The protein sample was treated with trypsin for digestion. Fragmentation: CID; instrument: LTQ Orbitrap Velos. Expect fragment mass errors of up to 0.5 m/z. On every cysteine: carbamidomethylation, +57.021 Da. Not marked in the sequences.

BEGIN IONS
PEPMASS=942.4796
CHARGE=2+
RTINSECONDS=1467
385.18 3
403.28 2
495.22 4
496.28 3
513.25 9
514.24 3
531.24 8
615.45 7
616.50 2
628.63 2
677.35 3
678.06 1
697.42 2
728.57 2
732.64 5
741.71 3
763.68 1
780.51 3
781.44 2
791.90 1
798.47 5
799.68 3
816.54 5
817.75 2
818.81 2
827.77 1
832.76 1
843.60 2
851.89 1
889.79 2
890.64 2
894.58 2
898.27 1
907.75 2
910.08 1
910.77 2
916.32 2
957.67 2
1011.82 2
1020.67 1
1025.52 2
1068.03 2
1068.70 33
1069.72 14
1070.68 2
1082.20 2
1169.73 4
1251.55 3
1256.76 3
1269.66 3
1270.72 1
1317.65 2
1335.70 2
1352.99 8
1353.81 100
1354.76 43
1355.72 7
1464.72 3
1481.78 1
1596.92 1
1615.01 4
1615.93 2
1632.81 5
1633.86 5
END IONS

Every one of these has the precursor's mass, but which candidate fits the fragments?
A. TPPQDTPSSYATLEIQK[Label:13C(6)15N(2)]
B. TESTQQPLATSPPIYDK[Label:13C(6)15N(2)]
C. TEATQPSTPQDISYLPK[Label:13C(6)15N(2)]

Pick C, TEATQPSTPQDISYLPK[Label:13C(6)15N(2)]. Compare the matched b and y ions: 2 for A, 2 for B and 18 for C.

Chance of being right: 99%
What each peak is: 615.45 is y5, 728.57 is y6, 843.60 is y7, 1068.70 is y9, 1169.73 is y10, 1256.76 is y11, 1353.81 is y12, 677.35 is y12^2, 741.71 is y13^2, 531.24 is b5, 816.54 is b8, 1269.66 is b12, 1632.81 is b15, 732.64 is y13-18^2, 385.18 is b4-18, 513.25 is b5-18, 798.47 is b8-18, 1251.55 is b12-18, 616.50 is y5 isotope, 1069.72 is y9 isotope, 1270.72 is b12 isotope, 1354.76 is y12 isotope, 1633.86 is b15 isotope